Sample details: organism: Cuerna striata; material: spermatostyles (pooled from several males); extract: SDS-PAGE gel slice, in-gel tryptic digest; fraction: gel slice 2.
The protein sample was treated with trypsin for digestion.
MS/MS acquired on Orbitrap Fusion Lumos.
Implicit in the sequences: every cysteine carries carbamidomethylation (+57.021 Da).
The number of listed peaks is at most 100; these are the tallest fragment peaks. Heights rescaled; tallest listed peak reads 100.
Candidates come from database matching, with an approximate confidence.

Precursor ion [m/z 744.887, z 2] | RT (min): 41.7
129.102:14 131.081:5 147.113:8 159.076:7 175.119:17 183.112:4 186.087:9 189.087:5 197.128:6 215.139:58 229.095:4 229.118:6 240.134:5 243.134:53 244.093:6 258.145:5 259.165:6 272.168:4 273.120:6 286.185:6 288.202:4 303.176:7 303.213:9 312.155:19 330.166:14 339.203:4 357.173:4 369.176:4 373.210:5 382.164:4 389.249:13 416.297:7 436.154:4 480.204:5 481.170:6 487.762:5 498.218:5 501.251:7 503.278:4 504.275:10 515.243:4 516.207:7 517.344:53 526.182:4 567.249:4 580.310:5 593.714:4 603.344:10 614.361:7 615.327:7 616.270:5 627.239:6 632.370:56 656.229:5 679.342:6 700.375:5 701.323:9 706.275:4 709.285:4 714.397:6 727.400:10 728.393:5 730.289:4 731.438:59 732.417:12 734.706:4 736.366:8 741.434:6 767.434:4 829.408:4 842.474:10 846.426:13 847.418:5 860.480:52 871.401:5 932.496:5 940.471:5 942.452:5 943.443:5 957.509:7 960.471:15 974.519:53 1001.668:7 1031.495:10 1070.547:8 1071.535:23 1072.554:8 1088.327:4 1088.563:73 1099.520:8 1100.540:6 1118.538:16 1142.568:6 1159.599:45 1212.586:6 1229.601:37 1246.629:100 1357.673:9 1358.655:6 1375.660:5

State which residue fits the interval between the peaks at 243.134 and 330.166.
The gap amounts to 87.032; the matching residue is serine (S) at residue mass 87.032.

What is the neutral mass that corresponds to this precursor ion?
Taking the proton mass 1.00728 off the m/z and then multiplying by 2 gives 1487.759 Da.

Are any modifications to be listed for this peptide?
No, nothing to report.

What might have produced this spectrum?
LESANNEVDTLRK 99%

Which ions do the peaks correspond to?
y1-H2O: 129.102
int SA-CO: 131.081
y1: 147.113
int SA: 159.076
int AN: 186.087
a2: 215.139
int EV: 229.118
b2: 243.134
int NE: 244.093
int SAN: 273.120
y2-NH3: 286.185
y2: 303.213
b3-H2O: 312.155
b3: 330.166
y3: 416.297
y8(2+): 487.762
b5-NH3: 498.218
b5: 515.243
y4: 517.344
y10(2+): 580.310
y5-H2O: 614.361
y5: 632.370
y12-H2O(2+): 679.342
y6: 731.438
precursor-NH3(2+): 736.366
y7-H2O: 842.474
y7: 860.480
y8-NH3: 957.509
y8: 974.519
y9-H2O: 1070.547
y9-NH3: 1071.535
y9: 1088.563
y10-NH3: 1142.568
y10: 1159.599
y11-NH3: 1229.601
y11: 1246.629
y12-H2O: 1357.673
y12-NH3: 1358.655
y12: 1375.660

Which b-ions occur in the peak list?
b2, b3 and b5.

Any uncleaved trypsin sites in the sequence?
The sequence shows 1: after R12.

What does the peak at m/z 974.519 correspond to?
The signal at m/z 974.519 is annotated y8: the last 8 residues (NEVDTLRK), charge 1+.